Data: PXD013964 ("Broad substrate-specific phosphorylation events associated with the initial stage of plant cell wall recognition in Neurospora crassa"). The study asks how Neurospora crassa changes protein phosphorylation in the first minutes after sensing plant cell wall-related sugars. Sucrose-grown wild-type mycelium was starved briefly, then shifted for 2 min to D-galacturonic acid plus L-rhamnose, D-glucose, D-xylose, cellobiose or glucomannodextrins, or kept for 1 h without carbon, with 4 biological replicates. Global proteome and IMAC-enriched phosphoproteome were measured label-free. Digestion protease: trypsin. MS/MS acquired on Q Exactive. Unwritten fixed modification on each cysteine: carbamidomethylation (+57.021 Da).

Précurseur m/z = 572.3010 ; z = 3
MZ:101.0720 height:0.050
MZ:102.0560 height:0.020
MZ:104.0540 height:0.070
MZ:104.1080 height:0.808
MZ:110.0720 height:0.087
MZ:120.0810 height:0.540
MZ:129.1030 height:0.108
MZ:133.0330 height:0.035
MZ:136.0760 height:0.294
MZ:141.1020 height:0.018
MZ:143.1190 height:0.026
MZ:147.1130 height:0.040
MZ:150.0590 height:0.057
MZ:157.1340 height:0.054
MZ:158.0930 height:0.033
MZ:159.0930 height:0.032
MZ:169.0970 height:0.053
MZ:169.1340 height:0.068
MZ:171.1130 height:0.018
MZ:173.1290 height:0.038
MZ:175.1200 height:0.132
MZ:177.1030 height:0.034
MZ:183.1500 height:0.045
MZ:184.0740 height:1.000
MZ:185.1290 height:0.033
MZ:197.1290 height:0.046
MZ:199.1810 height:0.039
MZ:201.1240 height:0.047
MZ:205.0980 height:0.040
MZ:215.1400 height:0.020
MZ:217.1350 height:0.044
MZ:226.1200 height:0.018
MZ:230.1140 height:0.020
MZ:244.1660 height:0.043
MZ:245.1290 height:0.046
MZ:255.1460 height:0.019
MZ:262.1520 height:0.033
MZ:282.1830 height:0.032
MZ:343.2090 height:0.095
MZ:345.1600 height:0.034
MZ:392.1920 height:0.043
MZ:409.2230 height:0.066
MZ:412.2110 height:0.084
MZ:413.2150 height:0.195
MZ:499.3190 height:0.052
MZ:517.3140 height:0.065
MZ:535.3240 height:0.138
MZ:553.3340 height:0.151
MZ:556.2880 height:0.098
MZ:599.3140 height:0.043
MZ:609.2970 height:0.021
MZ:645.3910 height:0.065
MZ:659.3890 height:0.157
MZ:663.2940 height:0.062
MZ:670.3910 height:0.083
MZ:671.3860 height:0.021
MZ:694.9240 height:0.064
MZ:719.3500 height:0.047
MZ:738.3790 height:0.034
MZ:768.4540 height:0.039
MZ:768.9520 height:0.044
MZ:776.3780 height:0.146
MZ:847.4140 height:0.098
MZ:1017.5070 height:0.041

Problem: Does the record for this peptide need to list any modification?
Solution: Modifications to report: none.

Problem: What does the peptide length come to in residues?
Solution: Peptide length = 16 residues.

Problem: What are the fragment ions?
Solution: 101.07 imm Q, 120.08 imm F, 136.08 imm Y, 157.13 a2+, 158.09 y1-NH3+, 175.12 y1+, 185.13 b2+, 245.13 y2-NH3+, 262.15 y2+, 392.19 y3-NH3+, 409.22 y3+, 556.29 y4+, 599.31 b6+, 719.35 y5+, 738.38 b8-NH3+, 776.38 y6+, 847.41 y7+, 1017.51 y9+

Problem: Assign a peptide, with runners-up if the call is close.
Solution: LANATQVGLAGYFFSR
Assignment confidence: almost certain